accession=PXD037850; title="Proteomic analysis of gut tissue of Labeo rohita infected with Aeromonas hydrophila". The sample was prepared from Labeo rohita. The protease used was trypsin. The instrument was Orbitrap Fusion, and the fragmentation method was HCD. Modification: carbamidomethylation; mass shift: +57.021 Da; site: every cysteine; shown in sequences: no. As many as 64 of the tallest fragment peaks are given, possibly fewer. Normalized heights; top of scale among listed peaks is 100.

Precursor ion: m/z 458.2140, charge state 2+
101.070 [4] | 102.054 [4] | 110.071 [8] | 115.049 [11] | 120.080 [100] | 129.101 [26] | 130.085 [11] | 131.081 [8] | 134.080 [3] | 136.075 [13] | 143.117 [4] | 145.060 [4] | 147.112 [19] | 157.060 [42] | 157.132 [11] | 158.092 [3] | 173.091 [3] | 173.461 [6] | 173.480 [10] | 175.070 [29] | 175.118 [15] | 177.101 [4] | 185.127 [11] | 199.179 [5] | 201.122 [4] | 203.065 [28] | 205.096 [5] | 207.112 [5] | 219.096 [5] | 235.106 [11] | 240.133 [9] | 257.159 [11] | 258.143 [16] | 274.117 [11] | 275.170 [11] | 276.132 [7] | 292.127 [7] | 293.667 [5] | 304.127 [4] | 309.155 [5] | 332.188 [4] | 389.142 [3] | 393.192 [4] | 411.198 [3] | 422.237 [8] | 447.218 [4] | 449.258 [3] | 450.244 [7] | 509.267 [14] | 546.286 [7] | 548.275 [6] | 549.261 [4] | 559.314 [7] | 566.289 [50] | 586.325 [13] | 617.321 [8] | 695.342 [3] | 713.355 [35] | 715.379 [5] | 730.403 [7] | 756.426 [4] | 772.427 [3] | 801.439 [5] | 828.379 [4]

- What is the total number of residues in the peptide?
  Peptide length = 8 residues.

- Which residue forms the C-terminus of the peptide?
  It is lysine (K).

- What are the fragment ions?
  {"101.070": "Q immonium", "120.080": "F immonium", "129.101": "y1-H2O", "130.085": "y1-NH3", "145.060": "GS internal", "147.112": "y1", "175.070": "a2", "177.101": "FG-CO internal", "203.065": "b2", "205.096": "FG internal", "207.112": "SF-CO internal", "235.106": "SF internal", "257.159": "y2-H2O", "258.143": "y2-NH3", "274.117": "FGS-H2O internal", "275.170": "y2", "276.132": "FQ internal", "292.127": "FGS internal", "389.142": "b4-H2O", "422.237": "y3", "509.267": "y4", "548.275": "y5-H2O", "549.261": "y5-NH3", "566.289": "y5", "695.342": "y6-H2O", "713.355": "y6", "828.379": "y7"}

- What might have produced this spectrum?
  SDFGSFQK
P(correct): 99%
Probably co-isolated: IALAVDNAK (2+), giving b2 185.127, y3 332.188, y4 447.218, y5 546.286, y6 617.321, y7 730.403, y8 801.439